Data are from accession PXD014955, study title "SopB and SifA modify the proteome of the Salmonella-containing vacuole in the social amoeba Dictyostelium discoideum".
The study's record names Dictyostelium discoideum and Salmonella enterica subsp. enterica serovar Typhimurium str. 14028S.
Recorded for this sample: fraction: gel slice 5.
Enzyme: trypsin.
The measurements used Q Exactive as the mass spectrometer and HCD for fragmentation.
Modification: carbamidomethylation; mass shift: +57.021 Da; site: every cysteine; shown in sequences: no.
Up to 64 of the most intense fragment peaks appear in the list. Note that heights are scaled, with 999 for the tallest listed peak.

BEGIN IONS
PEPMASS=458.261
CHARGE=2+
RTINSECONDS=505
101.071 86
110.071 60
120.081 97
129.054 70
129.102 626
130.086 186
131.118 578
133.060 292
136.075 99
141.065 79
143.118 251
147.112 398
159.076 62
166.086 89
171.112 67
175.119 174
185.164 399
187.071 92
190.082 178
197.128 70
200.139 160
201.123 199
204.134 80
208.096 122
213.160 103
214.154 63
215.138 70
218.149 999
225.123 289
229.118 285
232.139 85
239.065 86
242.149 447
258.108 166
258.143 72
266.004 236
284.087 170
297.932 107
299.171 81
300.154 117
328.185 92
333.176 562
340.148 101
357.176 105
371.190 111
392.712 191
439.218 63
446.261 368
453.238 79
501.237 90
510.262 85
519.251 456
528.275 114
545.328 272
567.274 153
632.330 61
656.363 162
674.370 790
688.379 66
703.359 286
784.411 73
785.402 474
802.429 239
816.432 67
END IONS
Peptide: IQEVIDAK 0.99
Elemental formula: C40H70N10O14
Matched intensity: 63%
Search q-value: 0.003
From protein: Importin subunit alpha-B (DDB_G0272318, Q76P29)
Residues: 274-281
Species: Dictyostelium discoideum
Neutral mass: 914.507 Da
Matched peaks: Imm-Q = 101.071 | y(1)-H2O = 129.102 | y(1)-NH3 = 130.086 | y(1) = 147.112 | int(DA-CO) = 159.076 | int(VI-CO) = 185.164 | int(DA) = 187.071 | y(2)-H2O = 200.139 | y(2)-NH3 = 201.123 | int(VI) = 213.160 | a(2) = 214.154 | y(2) = 218.149 | b(2)-NH3 = 225.123 | int(EV) = 229.118 | b(2) = 242.149 | int(QE) = 258.108 | int(IDA) = 300.154 | int(VID) = 328.185 | y(3) = 333.176 | int(QEV) = 357.176 | b(3) = 371.190 | y(7)-H2O 2+ = 392.712 | y(4) = 446.261 | b(4)-NH3 = 453.238 | y(5) = 545.328 | y(6)-H2O = 656.363 | y(6) = 674.370 | y(7)-H2O = 784.411 | y(7)-NH3 = 785.402 | y(7) = 802.429